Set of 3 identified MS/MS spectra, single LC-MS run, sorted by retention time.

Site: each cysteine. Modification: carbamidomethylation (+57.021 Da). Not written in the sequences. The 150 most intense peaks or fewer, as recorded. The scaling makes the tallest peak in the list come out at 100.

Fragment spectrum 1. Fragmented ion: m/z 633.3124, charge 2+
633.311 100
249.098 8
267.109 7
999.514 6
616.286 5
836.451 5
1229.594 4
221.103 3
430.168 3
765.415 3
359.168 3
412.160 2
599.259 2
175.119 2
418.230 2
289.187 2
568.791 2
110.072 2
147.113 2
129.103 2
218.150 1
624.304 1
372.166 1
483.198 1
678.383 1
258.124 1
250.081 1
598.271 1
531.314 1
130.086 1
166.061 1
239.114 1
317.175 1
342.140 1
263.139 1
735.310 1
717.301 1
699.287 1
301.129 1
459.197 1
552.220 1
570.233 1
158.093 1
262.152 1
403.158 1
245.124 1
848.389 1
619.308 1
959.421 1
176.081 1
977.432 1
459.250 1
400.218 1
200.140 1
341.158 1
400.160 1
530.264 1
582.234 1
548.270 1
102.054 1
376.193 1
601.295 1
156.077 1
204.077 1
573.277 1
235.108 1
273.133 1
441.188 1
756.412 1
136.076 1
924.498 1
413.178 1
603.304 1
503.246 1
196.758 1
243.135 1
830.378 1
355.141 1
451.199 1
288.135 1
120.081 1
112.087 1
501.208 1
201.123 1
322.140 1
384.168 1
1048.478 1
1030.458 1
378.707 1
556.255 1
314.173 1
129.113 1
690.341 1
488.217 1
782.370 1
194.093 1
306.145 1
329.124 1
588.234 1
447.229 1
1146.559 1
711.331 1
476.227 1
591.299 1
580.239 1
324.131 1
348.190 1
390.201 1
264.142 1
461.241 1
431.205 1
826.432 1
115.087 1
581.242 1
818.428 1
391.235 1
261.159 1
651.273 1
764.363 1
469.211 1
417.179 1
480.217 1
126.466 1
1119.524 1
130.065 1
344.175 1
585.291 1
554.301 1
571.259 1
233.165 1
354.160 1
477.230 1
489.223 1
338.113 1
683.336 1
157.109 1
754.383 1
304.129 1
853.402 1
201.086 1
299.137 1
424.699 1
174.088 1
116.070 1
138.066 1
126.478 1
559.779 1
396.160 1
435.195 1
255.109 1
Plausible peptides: {"EHYASFIEAAK": "near certain"}
Formula: C58H84N14O18; Cleavages seen: 10 of 10; Protein: RhoGAP group protein (SMACR_01245, A0A8S8ZDK2)
Peaks accounted for: a(1) 102.054, H immonium 110.072, F immonium 120.081, y(1)-18 129.103, y(1)-17 130.086, Y immonium 136.076, y(1) 147.113, y(2)-18 200.140, int. EA 201.086, y(2)-17 201.123, y(2) 218.150, int. FI-28 233.165, int. YA 235.108, a(2) 239.114, int. IE 243.135, b(2)-18 249.098, int. FI 261.159, b(2) 267.109, int. HY-28 273.133, int. ASF-18 288.135, y(3) 289.187, int. HY 301.129, int. YAS-18 304.129, int. ASF 306.145, int. IEA 314.173, int. YAS 322.140, int. SFI 348.190, int. HYA 372.166, int. FIE 390.201, y(4)-18 400.218, b(3)-18 412.160, y(4) 418.230, b(7)^2 424.699, b(3) 430.168, int. HYAS 459.197, int. FIEA 461.241, int. YASF 469.211, b(8)-18^2 480.217, b(4)-18 483.198, b(4) 501.208, y(5) 531.314, y(10)-18^2 559.779, y(10)^2 568.791, b(5)-18 570.233, parent-18^2 624.304, parent^2 633.311, y(6) 678.383, b(6)-18 717.301, b(6) 735.310, y(7) 765.415, b(7)-18 830.378, y(8) 836.451, b(7) 848.389, b(8)-18 959.421, b(8) 977.432, y(9) 999.514, b(9)-18 1030.458, b(9) 1048.478

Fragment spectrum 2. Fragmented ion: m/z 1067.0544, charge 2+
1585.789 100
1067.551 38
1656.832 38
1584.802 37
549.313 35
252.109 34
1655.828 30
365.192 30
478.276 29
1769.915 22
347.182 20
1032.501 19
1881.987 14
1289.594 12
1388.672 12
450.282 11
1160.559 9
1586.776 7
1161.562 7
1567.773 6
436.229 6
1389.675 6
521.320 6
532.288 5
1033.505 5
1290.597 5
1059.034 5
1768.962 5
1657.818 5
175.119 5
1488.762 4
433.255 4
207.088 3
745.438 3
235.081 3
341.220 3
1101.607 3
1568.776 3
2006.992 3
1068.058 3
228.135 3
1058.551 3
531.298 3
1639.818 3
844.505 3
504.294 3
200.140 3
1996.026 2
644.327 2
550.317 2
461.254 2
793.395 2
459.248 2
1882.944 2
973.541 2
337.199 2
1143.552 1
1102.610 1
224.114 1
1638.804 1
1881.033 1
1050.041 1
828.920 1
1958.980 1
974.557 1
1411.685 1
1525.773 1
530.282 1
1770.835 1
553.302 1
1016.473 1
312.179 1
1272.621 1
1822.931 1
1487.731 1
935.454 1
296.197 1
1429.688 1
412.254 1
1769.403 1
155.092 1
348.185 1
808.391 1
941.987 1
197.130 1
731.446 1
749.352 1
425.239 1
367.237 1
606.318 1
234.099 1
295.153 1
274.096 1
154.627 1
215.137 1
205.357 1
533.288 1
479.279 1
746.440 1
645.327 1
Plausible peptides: {"HNLIAPVVEQPQYNAFHR": "near certain"}
Formula: C97H145N29O26; Cleavages seen: 16 of 17; Protein: NADP-dependent oxidoreductase domain-containing protein (SMACR_00541, A0A8S8ZX50)
Peaks accounted for: y(1) 175.119, int. PV 197.130, int. NL-28 200.140, a(2) 224.114, int. NL 228.135, b(2)-18 234.099, b(2)-17 235.081, b(2) 252.109, y(2)-17 295.153, int. PVV 296.197, y(2) 312.179, a(3) 337.199, int. NLI 341.220, b(3)-18 347.182, b(3)-18 iso1 348.185, b(3) 365.192, int. NLIA 412.254, int. PVVE 425.239, a(4) 450.282, y(3) 459.248, b(4)-17 461.254, b(4) 478.276, b(4) iso1 479.279, a(5) 521.320, y(4) 530.282, b(5)-18 531.298, b(5)-17 532.288, b(5)-17 iso1 533.288, b(5) 549.313, b(5) iso1 550.317, y(5) 644.327, y(5) iso1 645.327, b(7) 745.438, b(7) iso1 746.440, b(15)-18^2 828.920, b(8) 844.505, y(7) 935.454, b(9) 973.541, y(8) 1032.501, y(8) iso1 1033.505, parent-17^2 1058.551, b(10) 1101.607, b(10) iso1 1102.610, y(9) 1160.559, y(9) iso1 1161.562, y(10) 1289.594, y(10) iso1 1290.597, y(11) 1388.672, y(11) iso1 1389.675, y(12) 1487.731, y(13)-17 1567.773, y(13)-17 iso1 1568.776, y(13) 1584.802, b(14)-18 1585.789, y(14)-17 1638.804, y(14)-17 iso1 1639.818, y(14) 1655.828, b(15)-18 1656.832, y(16) 1881.987, b(17) 1958.980, y(17) 1996.026

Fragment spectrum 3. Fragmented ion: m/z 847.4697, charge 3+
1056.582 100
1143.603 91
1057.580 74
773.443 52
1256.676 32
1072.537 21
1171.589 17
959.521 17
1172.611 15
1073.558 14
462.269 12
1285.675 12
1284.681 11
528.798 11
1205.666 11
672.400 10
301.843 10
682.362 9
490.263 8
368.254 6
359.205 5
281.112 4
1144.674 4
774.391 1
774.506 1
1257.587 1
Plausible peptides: {"YGVGLPM(ox)PGLAVLISPWTTLVSPR": "very likely"}
Formula: C119H190N28O31S; Cleavages seen: 10 of 23; Protein: Alpha/beta hydrolase fold-3 domain-containing protein (SMACR_02165, A0A8S8ZR54)
Peaks accounted for: y(3) 359.205, a(5) 462.269, b(5) 490.263, y(9)^2 528.798, y(6) 672.400, y(7) 773.443, y(8) 959.521, y(9) 1056.582, y(9) iso1 1057.580, b(11) 1072.537, y(10) 1143.603, b(12) 1171.589, y(11) 1256.676, b(13) 1284.681, b(13) iso1 1285.675

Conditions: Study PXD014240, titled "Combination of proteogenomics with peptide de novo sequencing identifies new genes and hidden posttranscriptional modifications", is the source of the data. Biological source: Sordaria macrospora. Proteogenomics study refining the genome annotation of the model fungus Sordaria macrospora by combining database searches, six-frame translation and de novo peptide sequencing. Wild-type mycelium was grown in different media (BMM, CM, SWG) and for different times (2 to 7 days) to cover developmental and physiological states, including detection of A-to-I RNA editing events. Conditions of this sample: strain: R19027 (wild type); genotype: wild type; genome: PRJNA391581; material: mycelium; time: 7 days; medium: BMM liquid medium; method: trypsin digestion, pH 8. Proteolytic enzyme: trypsin.